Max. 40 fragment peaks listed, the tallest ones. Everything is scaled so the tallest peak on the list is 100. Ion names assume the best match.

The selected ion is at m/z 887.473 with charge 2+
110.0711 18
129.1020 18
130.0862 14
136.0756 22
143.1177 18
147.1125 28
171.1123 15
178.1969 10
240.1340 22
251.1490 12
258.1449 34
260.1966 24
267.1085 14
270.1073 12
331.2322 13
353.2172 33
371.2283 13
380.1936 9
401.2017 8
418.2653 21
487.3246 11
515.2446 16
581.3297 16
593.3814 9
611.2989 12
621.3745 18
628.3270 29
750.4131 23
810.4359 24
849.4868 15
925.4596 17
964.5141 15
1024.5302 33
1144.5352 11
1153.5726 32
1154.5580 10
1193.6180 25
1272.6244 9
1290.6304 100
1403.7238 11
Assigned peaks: y1 147.1125, y2 260.1966, y3 331.2322, y4 418.2653, y5 581.3297, y7 810.4359, y8 925.4596, y9 1024.5302, y10 1153.5726, y11 1290.6304, y12 1403.7238, b2 171.1123, b3 258.1449, b4 371.2283, b6 621.3745, b7 750.4131, b8 849.4868, b9 964.5141, b11 1193.6180, y1-H2O 129.1020, y1-NH3 130.0862, y11-H2O 1272.6244, b3-H2O 240.1340, b4-H2O 353.2172, a2 143.1177, int(LH) 251.1490, int(HE) 267.1085, int(LHE) 380.1936, imm(H) 110.0711, imm(Y) 136.0756
Peptide candidates:
1. GISLLHEVDTQYSALK [99%]
PTMs: none
Molecular formula: C79H128N20O26
Monoisotopic mass: 1772.9309 Da
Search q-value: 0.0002
Neutral mass: 1772.931 Da

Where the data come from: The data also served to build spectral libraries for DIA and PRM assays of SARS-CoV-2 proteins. Peptides were generated by digestion with trypsin. Instrument for these spectra: Orbitrap Fusion Lumos.